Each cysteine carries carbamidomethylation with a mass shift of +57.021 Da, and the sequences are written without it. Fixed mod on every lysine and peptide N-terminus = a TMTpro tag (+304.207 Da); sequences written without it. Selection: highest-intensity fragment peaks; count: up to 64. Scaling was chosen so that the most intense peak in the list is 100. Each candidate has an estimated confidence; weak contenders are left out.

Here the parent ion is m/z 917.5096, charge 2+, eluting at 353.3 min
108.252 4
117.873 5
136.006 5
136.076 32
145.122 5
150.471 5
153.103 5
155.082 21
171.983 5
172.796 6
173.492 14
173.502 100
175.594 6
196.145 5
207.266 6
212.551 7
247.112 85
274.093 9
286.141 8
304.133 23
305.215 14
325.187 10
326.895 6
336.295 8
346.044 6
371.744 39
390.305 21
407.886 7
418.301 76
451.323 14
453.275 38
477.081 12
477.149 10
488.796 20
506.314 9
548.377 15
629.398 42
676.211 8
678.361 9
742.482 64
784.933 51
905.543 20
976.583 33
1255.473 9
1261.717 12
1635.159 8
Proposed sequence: IPNIYAIGDVVAGPM
How sure: very strong
Other contenders: n/a
Modifications: only the fixed ones
Molecular formula: C78[13C]7H137N17[15N]2O23S
Calculated monoisotopic mass: 1833.0031 Da
Share of listed intensity explained: 50%
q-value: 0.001
Protein match: Dihydrolipoyl dehydrogenase, mitochondrial (Dld, O08749)
Cleavage: one end was not made by the enzyme
Order not shown by the fragments: P2-N3, I7-D9, V10-A12, P14-M15
Peak annotations:
* 136.076 = imm(Y)
* 155.082 = int(GP)
* 247.112 = y2+
* 286.141 = int(IGD)
* 304.133 = y3+
* 305.215 = intact tag
* 325.187 = int(PNI)
* 390.305 = a1+
* 418.301 = b1+
* 629.398 = b3+
* 742.482 = b4+
* 905.543 = b5+
* 976.583 = b6+
* 1261.717 = b9+

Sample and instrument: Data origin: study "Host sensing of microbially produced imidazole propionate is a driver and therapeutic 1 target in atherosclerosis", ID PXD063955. The analysed material came from Mus musculus. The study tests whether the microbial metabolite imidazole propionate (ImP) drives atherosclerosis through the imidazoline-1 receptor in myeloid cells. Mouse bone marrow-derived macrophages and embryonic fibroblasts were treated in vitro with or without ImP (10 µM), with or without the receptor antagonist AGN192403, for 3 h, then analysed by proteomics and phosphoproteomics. Proteolysis was carried out with trypsin. Measured on Orbitrap Fusion (HCD).